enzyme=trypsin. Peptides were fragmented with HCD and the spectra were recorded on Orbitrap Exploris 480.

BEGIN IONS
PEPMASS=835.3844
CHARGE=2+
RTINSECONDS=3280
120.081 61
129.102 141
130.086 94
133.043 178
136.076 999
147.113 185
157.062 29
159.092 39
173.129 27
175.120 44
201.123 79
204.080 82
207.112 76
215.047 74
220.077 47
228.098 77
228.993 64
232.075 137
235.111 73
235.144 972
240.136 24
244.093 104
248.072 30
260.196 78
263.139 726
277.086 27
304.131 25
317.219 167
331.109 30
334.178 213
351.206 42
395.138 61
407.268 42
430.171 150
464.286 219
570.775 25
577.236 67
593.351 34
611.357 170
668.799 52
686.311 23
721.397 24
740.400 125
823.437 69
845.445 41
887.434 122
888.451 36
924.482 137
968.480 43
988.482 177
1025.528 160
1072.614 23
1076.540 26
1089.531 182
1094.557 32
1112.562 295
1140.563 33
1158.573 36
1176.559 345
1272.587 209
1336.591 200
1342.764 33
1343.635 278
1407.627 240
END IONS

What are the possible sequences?
VYAC[Carbamidomethyl]STTM[Oxidation]EFFGLK [firm, 99%]

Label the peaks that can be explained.
m/z 120.08: F immonium
m/z 129.10: y(1)-H2O+
m/z 130.09: y(1)-NH3+
m/z 133.04: C(cam) immonium
m/z 136.08: Y immonium
m/z 147.11: y(1)+
m/z 204.08: int. AC[Carbamidomethyl]-CO
m/z 220.08: int. C[Carbamidomethyl]S-CO
m/z 232.08: int. AC[Carbamidomethyl]
m/z 235.14: a(2)+
m/z 248.07: int. C[Carbamidomethyl]S
m/z 260.20: y(2)+
m/z 263.14: b(2)+
m/z 277.09: int. M[Oxidation]E
m/z 317.22: y(3)+
m/z 334.18: b(3)+
m/z 395.14: int. YAC[Carbamidomethyl]
m/z 464.29: y(4)+
m/z 611.36: y(5)+
m/z 668.80: y(11)++
m/z 740.40: y(6)+
m/z 823.44: y(7)-CH4SO+
m/z 887.43: y(7)+
m/z 924.48: y(8)-CH4SO+
m/z 988.48: y(8)+
m/z 1025.53: y(9)-CH4SO+
m/z 1089.53: y(9)+
m/z 1112.56: y(10)-CH4SO+
m/z 1176.56: y(10)+
m/z 1272.59: y(11)-CH4SO+
m/z 1336.59: y(11)+
m/z 1343.64: y(12)-CH4SO+
m/z 1407.63: y(12)+